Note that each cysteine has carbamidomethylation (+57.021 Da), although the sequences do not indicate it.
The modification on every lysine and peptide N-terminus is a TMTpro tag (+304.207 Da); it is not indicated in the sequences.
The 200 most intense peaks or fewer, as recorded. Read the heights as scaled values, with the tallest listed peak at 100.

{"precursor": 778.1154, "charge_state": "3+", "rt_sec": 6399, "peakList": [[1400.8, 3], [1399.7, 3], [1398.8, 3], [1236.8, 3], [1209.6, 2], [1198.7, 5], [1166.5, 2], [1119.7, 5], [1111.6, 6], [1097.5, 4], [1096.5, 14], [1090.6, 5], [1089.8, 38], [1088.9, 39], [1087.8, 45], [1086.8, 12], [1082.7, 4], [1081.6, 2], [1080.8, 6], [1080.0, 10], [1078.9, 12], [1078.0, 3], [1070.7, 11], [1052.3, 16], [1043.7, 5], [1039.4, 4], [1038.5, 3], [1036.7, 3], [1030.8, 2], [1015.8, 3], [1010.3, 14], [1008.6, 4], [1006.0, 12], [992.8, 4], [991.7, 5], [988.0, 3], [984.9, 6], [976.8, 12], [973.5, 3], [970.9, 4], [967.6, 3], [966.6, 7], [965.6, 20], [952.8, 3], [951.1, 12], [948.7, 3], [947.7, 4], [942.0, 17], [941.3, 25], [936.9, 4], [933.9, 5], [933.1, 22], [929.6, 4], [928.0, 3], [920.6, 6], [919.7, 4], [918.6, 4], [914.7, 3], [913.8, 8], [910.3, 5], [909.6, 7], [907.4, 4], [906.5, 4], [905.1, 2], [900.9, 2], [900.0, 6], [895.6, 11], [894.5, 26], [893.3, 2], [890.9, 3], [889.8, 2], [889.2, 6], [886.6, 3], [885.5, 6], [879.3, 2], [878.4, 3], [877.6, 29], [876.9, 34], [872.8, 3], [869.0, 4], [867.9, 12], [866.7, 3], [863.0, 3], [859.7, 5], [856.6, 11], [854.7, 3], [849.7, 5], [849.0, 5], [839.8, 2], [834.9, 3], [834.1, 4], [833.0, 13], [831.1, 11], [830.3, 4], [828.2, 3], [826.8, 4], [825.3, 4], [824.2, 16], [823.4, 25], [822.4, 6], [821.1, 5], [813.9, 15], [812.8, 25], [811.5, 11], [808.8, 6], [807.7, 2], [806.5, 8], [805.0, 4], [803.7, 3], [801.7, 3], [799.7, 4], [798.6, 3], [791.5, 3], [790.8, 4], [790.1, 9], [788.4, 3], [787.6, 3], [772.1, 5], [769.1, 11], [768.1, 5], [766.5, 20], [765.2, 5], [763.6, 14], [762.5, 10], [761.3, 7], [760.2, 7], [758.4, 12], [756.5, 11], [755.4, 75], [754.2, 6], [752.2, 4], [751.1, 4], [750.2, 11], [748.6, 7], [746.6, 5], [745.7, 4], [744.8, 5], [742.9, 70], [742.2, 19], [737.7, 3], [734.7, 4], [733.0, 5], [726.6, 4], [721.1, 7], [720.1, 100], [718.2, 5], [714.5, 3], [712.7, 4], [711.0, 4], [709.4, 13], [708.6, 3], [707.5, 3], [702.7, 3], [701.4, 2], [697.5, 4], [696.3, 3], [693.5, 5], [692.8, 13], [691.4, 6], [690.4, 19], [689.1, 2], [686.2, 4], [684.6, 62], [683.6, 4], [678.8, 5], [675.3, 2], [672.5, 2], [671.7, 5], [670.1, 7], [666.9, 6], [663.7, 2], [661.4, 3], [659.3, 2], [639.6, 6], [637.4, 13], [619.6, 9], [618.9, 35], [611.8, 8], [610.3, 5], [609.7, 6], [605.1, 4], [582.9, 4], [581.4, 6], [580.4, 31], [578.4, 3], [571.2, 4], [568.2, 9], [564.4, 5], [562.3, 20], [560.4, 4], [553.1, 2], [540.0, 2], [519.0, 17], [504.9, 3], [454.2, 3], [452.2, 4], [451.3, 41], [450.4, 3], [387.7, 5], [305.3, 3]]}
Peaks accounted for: 451.3 -> y1 +K, 580.4 -> y2 +E, 709.4 -> y3 +E, 823.4 -> y4 +N, 894.5 -> y5 +A, 965.6 -> y6 +A, 1096.5 -> y7 +M, 1036.7 -> b4, 519.0 -> b4^2+, 1236.8 -> b6 +SL, 618.9 -> b6^2+, 684.6 -> b7^2+ +M, 720.1 -> b8^2+ +A, 755.4 -> b9^2+ +A, 812.8 -> b10^2+ +N, 876.9 -> b11^2+ +E, 867.9 -> b11-18^2+, 562.3 -> b5^2+ or y2-18, 452.2 -> y1 iso1, 581.4 -> y2 iso1, 824.2 -> y4 iso1, 895.6 -> y5 iso1, 966.6 -> y6 iso1, 1097.5 -> y7 iso1
Possible peptides:
#1 KAVESLMAANEEK 99%
Mods: only the fixed ones
Formula: C83[13C]21H177N19[15N]6O31S
Monoisotopic mass: 2331.3290 Da
Intensity explained: 33%
Cleavages seen: 8 of 12
Organism: Homo sapiens
Measured neutral mass: 2331.324 Da

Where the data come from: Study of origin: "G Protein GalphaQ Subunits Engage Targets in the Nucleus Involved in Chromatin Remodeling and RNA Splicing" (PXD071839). The origin of the sample is Homo sapiens. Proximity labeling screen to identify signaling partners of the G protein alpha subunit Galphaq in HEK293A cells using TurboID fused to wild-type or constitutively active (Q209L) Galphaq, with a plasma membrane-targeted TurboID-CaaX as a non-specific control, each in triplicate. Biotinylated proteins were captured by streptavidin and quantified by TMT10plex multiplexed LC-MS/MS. Digestion was done with trypsin. Run on Orbitrap Fusion, fragmented with CID. MS2 resolution: low (0.5 m/z tolerance).